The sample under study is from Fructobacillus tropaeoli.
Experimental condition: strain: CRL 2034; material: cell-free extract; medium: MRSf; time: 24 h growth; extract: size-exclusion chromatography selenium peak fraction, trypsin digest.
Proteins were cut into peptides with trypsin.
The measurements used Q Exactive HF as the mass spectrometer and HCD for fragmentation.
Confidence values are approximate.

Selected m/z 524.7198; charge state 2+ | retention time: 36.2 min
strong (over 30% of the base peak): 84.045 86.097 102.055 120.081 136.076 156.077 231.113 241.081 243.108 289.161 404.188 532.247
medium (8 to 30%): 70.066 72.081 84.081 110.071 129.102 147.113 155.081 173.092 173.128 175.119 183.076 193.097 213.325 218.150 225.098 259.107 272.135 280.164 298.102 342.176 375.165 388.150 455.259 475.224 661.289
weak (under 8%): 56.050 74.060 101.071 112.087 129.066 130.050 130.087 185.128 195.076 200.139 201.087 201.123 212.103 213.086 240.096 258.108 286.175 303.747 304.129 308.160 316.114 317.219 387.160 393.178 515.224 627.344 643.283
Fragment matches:
175.119 → y1
289.161 → y2
404.188 → y3
475.224 → y4
532.247 → y5
661.289 → y6
259.107 → b2
388.150 → b3
272.135 → y2-NH3
387.160 → y3-NH3
515.224 → y5-NH3
643.283 → y6-H2O
84.045 → a1
231.113 → a2
240.096 → int. EGA-H2O
258.108 → int. EGA
298.102 → int. EEG-H2O
316.114 → int. EEG
101.071 → immonium Q
102.055 → immonium E
112.087 → immonium R-NH3
120.081 → immonium F
Possible sequences:
1. [-17.0265]-QFEEGADNR (confidence 99%)
Chemical formula: C43H61N13O18; Monoisotopic mass: 1047.4258 Da; Matched intensity: 49%; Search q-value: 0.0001; Protein match: Trigger factor (tig, A0A3F3GZ32); Protein positions: 352-360; Taxon: Fructobacillus tropaeoli